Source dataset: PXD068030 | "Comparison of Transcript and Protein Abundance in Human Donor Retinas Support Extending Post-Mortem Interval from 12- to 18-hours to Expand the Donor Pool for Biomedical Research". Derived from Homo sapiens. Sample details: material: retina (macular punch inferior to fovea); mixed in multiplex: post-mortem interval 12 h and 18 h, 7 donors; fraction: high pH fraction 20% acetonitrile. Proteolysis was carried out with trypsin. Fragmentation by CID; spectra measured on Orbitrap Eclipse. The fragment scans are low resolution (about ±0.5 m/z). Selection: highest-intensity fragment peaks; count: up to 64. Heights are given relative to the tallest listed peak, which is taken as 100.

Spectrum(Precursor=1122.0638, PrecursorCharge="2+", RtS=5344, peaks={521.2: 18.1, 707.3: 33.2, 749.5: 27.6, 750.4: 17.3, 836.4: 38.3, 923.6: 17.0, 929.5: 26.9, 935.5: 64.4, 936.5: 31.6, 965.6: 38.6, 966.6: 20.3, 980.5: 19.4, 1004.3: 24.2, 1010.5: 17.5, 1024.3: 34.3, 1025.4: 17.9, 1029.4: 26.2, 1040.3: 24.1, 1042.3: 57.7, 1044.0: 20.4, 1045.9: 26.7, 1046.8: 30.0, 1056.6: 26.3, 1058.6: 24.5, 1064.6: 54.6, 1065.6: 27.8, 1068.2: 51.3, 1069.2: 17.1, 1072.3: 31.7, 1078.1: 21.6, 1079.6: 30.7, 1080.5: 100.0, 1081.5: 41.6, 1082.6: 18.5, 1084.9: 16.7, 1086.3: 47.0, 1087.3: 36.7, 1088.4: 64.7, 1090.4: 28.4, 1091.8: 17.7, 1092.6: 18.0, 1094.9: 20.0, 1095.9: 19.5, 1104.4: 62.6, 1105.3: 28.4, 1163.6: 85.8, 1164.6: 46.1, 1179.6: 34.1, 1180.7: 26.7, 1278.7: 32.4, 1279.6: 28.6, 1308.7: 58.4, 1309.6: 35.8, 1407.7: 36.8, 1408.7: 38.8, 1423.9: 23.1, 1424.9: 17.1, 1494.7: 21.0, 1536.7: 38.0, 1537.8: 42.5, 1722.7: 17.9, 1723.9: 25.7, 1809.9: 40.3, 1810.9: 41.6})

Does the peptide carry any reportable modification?
Yes, report a TMTpro tag on the N-terminus.

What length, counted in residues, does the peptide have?
Peptide length = 16 residues.

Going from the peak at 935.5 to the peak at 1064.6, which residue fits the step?
The residue mass of glutamate (E) is 129.0, which matches the gap of 129.1.

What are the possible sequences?
(tmtpro)-ESSVEEDVEWYQALVR
Conf.: confident, 99%

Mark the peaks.
521.2: b2, 707.3: b4, 749.5: y6, 750.4: y6 isotope, 836.4: b5, 935.5: y7, 936.5: y7 isotope, 965.6: b6, 966.6: b6 isotope, 1064.6: y8, 1065.6: y8 isotope, 1080.5: b7, 1081.5: b7 isotope, 1163.6: y9, 1164.6: y9 isotope, 1179.6: b8, 1180.7: b8 isotope, 1278.7: y10, 1279.6: y10 isotope, 1308.7: b9, 1309.6: b9 isotope, 1407.7: y11, 1408.7: y11 isotope, 1494.7: b10, 1536.7: y12, 1537.8: y12 isotope, 1722.7: y14, 1809.9: y15, 1810.9: y15 isotope

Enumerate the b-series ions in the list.
b2, b4, b5, b6, b7, b8, b9 and b10.

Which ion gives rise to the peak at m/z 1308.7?
Ion: b9. m/z: 1308.7. Corresponds to the first 9 residues (ESSVEEDVE), charge 1+.

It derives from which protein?
Probable G-protein coupled receptor 179 (GPR179, Q6PRD1), residues 120 to 135.